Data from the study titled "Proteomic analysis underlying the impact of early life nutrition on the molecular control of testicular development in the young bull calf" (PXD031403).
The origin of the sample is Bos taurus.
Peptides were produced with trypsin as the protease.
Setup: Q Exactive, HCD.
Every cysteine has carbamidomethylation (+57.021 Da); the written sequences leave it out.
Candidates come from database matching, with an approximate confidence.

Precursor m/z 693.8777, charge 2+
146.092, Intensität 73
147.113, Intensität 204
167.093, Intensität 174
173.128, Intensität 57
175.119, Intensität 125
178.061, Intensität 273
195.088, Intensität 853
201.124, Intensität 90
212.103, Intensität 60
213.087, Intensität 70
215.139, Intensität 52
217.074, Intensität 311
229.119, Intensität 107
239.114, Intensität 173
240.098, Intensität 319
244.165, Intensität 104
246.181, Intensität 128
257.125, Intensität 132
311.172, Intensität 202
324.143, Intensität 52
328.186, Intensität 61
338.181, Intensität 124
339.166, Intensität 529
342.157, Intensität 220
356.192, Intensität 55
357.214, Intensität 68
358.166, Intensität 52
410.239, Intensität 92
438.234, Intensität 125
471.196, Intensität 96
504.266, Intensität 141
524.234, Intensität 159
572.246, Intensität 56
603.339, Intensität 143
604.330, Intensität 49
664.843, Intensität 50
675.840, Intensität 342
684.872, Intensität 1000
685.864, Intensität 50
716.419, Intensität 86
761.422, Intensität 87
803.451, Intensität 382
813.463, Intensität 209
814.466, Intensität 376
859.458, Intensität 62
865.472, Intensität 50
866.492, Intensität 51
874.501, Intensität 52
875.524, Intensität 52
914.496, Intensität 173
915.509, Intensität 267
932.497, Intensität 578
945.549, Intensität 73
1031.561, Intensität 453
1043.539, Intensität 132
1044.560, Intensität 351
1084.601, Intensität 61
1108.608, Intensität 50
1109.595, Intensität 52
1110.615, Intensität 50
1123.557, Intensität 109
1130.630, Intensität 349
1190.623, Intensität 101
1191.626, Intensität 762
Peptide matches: {"QQVVESLVEEVK": "confident, 99%"}
Modified residues: none
Formula: C60H103N15O22
Calculated monoisotopic mass: 1385.7402 Da
Error: +0.5 ppm
Bonds covered: 9 of 11
Protein: Nesprin-2 (SYNE2, F1MF78)
Measured neutral mass: 1385.741 Da
Residues whose order the peaks leave open: none
Explained peaks:
147.11: y(1)
173.13: SL-CO internal
201.12: SL internal
229.12: VE internal
239.11: b(2)-H2O
240.10: b(2)-NH3
246.18: y(2)
257.13: b(2)
328.19: VVE internal
338.18: b(3)-H2O
339.17: b(3)-NH3
356.19: b(3)
357.21: y(3)-H2O
438.23: b(4)-NH3
504.27: y(4)
603.34: y(5)
684.87: precursor-H2O++
716.42: y(6)
803.45: y(7)
865.47: b(8)-H2O
932.50: y(8)
1031.56: y(9)
1123.56: b(10)-H2O
1130.63: y(10)
Likely also present: GHFETPIWIER (2+, m/z 692.85): y(1) 175.12, b(2) 195.09, b(3) 342.16, b(4) 471.20, b(5) 572.25, y(6) 813.46, y(9) 1190.62